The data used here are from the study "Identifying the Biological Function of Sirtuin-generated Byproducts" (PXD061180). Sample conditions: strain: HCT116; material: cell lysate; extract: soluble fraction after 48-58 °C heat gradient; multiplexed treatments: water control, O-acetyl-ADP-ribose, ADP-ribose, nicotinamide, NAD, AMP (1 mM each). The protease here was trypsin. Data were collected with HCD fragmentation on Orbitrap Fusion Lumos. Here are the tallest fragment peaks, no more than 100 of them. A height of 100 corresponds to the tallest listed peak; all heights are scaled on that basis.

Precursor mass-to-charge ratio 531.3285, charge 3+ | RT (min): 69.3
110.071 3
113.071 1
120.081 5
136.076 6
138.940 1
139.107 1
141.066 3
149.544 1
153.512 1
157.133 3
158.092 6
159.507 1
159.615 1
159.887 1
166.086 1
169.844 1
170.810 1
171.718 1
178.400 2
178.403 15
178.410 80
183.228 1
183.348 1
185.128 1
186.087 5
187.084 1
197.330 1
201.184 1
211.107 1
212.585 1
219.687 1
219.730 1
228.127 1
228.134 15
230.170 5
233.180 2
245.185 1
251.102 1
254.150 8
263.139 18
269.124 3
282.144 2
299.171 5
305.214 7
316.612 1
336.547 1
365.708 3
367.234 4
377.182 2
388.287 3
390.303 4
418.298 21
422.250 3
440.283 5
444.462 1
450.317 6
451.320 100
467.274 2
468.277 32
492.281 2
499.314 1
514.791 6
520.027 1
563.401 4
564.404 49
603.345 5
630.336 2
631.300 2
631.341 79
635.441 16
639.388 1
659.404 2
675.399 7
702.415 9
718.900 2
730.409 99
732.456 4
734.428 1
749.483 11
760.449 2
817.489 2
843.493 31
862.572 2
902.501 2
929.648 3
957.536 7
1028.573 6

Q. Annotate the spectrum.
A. 136.08 [immonium Y] | 157.13 [int. AL-CO] | 158.09 [int. NA-CO] | 185.13 [int. AL] | 186.09 [int. NA] | 228.13 [int. LN] | 263.14 [int. YV] | 299.17 [int. LNA] | 305.21 [intact tag] | 440.28 [a1] | 451.32 [y1] | 468.28 [b1] | 564.40 [y2] | 603.35 [a2] | 631.34 [b2] | 635.44 [y3] | 702.42 [a3] | 730.41 [b3] | 732.46 [y4-NH3] | 749.48 [y4] | 843.49 [b4] | 862.57 [y5] | 957.54 [b5] | 1028.57 [b6]

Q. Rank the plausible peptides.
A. [TMTpro]-YYVLNALK[TMTpro]
Estimated confidence: almost certain, 99%
Not ruled out: none

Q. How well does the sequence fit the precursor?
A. The error is +0.4 ppm relative to the theoretical m/z of 531.3283.

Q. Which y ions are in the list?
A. y1, y2, y3, y4 and y5.

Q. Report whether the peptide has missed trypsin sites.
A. None.

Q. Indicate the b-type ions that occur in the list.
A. b1, b2, b3, b4, b5 and b6.